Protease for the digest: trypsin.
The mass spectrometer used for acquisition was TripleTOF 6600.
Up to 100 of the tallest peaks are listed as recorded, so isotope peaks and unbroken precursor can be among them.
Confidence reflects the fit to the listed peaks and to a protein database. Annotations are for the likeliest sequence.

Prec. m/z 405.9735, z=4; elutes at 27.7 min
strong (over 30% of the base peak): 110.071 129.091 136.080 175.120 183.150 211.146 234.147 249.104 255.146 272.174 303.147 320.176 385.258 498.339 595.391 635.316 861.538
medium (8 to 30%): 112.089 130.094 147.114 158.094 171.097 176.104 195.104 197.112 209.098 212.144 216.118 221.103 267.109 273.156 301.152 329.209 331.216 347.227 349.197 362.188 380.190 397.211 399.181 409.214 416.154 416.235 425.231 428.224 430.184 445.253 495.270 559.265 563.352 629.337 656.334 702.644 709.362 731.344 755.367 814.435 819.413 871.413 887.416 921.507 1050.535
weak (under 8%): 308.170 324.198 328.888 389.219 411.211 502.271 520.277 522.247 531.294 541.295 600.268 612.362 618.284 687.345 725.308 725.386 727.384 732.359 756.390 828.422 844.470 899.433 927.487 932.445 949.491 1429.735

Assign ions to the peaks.
147.114 y1
234.147 y2
347.227 y3
272.174 y5²⁺
320.176 b2
635.316 b5
949.491 b8
303.147 b2-NH3
416.235 b3-NH3
502.271 b4-H2O
618.284 b5-NH3
932.445 b8-NH3
112.089 imm(R-NH3)

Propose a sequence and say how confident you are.
YRLSDGRTEPVISK
Assignment confidence: firm, 99%

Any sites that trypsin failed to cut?
The missed-cleavage count is 2, with no cut after R2 and R7.

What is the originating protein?
Carbonic anhydrase (Cgl2670, Q8NMA8), residues 191 to 204.